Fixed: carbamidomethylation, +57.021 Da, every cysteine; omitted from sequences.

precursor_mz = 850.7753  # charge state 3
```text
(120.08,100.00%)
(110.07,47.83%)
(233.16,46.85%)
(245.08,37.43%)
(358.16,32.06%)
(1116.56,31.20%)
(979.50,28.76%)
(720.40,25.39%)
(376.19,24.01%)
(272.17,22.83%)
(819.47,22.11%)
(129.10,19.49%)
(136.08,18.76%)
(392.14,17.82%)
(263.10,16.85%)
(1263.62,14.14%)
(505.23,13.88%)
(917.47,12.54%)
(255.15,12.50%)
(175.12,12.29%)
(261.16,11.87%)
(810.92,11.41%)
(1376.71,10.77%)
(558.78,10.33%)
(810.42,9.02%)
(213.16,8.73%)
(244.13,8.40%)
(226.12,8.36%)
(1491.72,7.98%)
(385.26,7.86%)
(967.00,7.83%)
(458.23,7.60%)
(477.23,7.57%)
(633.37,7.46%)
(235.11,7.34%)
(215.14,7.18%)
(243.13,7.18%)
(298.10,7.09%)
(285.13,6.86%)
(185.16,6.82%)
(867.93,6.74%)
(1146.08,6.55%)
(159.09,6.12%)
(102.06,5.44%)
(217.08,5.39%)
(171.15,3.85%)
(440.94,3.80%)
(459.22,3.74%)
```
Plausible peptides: {"LFDELVVDKDLFHCVSFTIPR": "firm"}
Modified residues: only the fixed ones; Monoisotopic mass: 2549.2988 Da; Precursor mass error: +2.1 ppm; Share of listed intensity explained: 90%; Bond coverage: 17 of 20; Observed mass: 2549.304 Da; Order not fixed by the main ion series: L1-F2, K9-D10, F17-T18
What each peak is:
```text
(120.08,100.00%) <imm. F>
(110.07,47.83%) <imm. H>
(233.16,46.85%) <a2>
(245.08,37.43%) <int DE>
(358.16,32.06%) <int DEL>
(1116.56,31.20%) <y9>
(979.50,28.76%) <y8>
(720.40,25.39%) <y6>
(376.19,24.01%) <b3>
(272.17,22.83%) <y2>
(819.47,22.11%) <y7>
(129.10,19.49%) <n/a>
(136.08,18.76%) <n/a>
(392.14,17.82%) <int FDE>
(263.10,16.85%) <int FD>
(1263.62,14.14%) <y10>
(505.23,13.88%) <b4>
(917.47,12.54%) <y15++>
(255.15,12.50%) <y2-NH3>
(175.12,12.29%) <y1>
(261.16,11.87%) <b2>
(810.92,11.41%) <y13++ M+1>
(1376.71,10.77%) <y11>
(558.78,10.33%) <y9++>
(810.42,9.02%) <y13++>
(213.16,8.73%) <int LV>
(244.13,8.40%) <int DK>
(226.12,8.36%) <n/a>
(1491.72,7.98%) <n/a>
(385.26,7.86%) <y3>
(967.00,7.83%) <y16++>
(458.23,7.60%) <int VDKD>
(477.23,7.57%) <a4>
(633.37,7.46%) <y5>
(235.11,7.34%) <int SF>
(215.14,7.18%) <int TI>
(243.13,7.18%) <int EL>
(298.10,7.09%) <int HC>
(285.13,6.86%) <int FH>
(185.16,6.82%) <int LV-CO>
(867.93,6.74%) <y14++>
(1146.08,6.55%) <n/a>
(159.09,6.12%) <n/a>
(102.06,5.44%) <imm. E>
(217.08,5.39%) <int DE-CO>
(171.15,3.85%) <n/a>
(440.94,3.80%) <n/a>
(459.22,3.74%) <n/a>
```

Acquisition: Sample from Rattus norvegicus. Proteolytic enzyme: trypsin.